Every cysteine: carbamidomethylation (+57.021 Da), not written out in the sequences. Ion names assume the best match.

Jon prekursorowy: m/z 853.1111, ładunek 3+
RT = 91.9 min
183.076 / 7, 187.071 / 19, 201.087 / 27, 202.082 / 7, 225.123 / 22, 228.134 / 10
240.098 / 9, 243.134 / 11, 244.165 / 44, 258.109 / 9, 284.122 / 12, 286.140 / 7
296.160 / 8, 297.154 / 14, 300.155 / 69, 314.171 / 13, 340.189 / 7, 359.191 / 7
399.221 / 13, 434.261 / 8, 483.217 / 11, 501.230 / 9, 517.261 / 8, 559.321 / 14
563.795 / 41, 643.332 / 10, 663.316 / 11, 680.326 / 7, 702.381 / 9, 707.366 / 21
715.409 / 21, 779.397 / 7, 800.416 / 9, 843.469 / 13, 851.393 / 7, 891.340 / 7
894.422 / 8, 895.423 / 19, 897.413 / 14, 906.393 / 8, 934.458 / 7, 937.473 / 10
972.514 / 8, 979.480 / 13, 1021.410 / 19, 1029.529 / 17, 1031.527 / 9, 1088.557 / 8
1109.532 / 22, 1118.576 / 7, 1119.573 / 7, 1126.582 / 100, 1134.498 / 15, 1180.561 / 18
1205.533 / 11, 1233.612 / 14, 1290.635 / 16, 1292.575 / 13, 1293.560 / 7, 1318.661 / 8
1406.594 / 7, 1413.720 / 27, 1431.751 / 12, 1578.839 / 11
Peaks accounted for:
b(2)-H2O: 183.076
b(2): 201.087
PGE internal: 284.122
ADV internal: 286.140
b(3)-H2O: 296.160
LAD internal: 300.155
b(3): 314.171
PEI internal: 340.189
LADV internal: 399.221
y(5): 559.321
y(11)++: 563.795
b(13)-H2O++: 707.366
y(7): 715.409
y(8): 843.469
b(8): 851.393
y(9): 972.514
b(9): 979.480
y(10): 1029.529
y(11): 1126.582
b(12): 1318.661
b(13)-H2O: 1413.720
b(13): 1431.751
y(15): 1578.839
Interpretation: EALADVDHKPEIIPGEQGVIEAAR
Confidence in the match: probable, 90%
Modifications: none
Formula: C111H181N31O38
Calculated monoisotopic mass: 2556.3184 Da
Error: -2.7 ppm
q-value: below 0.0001
Residues the ladder does not order: E1-A2, A4-H8, P10-I12, G18-V19, I20-R24

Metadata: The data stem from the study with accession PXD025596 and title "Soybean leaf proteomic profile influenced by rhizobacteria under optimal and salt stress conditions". Sample organism: Glycine max. Soybean seeds were inoculated with the rhizobacteria Rhizobium sp. SL42, Hydrogenophaga sp. SL48, or both, with or without Bradyrhizobium japonicum, and grown under optimal or 150 mM NaCl conditions. Leaf proteomes were compared between inoculated and control plants to study growth promotion and salt stress responses. The sample: material: leaf; setting: growth chamber, vermiculite; time: 28 days after planting. The proteins were cleaved with trypsin. These spectra were measured on Q Exactive HF.